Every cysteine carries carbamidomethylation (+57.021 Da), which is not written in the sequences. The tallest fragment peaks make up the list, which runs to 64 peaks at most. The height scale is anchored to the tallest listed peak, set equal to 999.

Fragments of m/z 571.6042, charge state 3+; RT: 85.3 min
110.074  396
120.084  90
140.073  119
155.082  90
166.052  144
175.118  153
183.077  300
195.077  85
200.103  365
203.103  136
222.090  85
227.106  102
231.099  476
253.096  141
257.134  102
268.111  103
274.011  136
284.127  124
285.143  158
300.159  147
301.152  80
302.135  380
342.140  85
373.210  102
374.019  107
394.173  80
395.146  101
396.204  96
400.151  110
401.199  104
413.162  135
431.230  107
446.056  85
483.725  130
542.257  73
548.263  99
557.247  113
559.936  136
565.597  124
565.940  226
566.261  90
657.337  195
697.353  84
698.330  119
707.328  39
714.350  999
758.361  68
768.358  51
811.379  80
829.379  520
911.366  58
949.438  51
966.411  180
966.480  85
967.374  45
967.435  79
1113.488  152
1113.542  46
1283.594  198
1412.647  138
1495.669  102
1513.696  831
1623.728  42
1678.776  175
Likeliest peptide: AQTEAVFHDGPQ[Deamidated]QQR, 75% or AQTEAVFHDGPQQQ[Deamidated]R, 10% or AQTEAVFHDGPQQ[Deamidated]QR, 10%
Ions assigned (first sequence):
mz,ion
175.12,y1
431.23,y3
657.34,y5
714.35,y6
829.38,y7
483.73,y8 2+
1113.49,y9
557.25,y9 2+
1283.59,y11
1412.65,y12
1513.70,y13
200.10,b2
301.15,b3
811.38,y7-H2O
548.26,y9-H2O 2+
698.33,y12-NH3 2+
1495.67,y13-H2O
1623.73,y14-H2O
183.08,b2-NH3
284.13,b3-NH3
413.16,b4-NH3
565.60,precursor-H2O 3+
565.94,precursor-NH3 3+
155.08,int(GP)
302.14,int(TEA)
401.20,int(TEAV)
110.07,immonium H
120.08,immonium F

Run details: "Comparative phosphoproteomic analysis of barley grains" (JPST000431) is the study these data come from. Conditions of this sample: organism: Hordeum vulgare; material: seed embryo; extract: phosphopeptide enrichment (HAMMOC). Digestion: trypsin. Spectrometer: TripleTOF 5600.